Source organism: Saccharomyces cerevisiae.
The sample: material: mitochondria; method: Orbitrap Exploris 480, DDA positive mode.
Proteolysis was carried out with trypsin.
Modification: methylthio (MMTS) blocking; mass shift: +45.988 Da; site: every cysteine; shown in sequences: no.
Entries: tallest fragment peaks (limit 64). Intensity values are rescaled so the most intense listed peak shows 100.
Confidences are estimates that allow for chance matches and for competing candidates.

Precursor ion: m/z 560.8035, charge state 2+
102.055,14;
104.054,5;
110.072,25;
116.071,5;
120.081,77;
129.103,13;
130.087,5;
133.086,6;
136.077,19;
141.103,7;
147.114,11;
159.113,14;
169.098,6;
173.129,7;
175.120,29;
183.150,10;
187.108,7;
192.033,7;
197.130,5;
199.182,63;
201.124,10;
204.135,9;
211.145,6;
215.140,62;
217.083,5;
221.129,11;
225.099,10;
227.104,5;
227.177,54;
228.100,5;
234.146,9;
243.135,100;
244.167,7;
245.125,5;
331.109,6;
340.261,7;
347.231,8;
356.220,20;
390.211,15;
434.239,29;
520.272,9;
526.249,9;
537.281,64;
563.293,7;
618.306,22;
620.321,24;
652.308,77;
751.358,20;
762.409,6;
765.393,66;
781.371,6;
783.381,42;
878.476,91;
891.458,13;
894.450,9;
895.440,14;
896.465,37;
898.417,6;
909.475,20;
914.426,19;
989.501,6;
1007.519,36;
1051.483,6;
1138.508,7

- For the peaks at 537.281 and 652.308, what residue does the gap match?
  Here the gap is 115.027, a match for aspartate (D) with its residue mass of 115.027.

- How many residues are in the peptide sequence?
  The peptide has 10 residues.

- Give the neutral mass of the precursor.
  Neutral mass = 2 × (m/z − 1.00728) = 1119.592 Da.

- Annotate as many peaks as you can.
  175.120: y1; 390.211: y4; 537.281: y5; 652.308: y6; 765.393: y7; 878.476: y8; 1007.519: y9; 243.135: b2; 356.220: b3; 245.125: y2-NH3; 989.501: y9-H2O; 215.140: a2; 199.182: int. LL-CO; 227.177: int. LL; 102.055: imm(E); 120.081: imm(F)

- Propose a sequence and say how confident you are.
  #1 IELLDFGASR (confidence 90%)
#2 LELDEAKFR (confidence 5%)

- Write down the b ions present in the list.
  b2 and b3.

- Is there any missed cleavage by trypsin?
  No site was missed.

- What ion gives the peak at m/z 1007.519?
  Ion: y9. m/z: 1007.519. Corresponds to the last 9 residues (ELLDFGASR), charge 1+.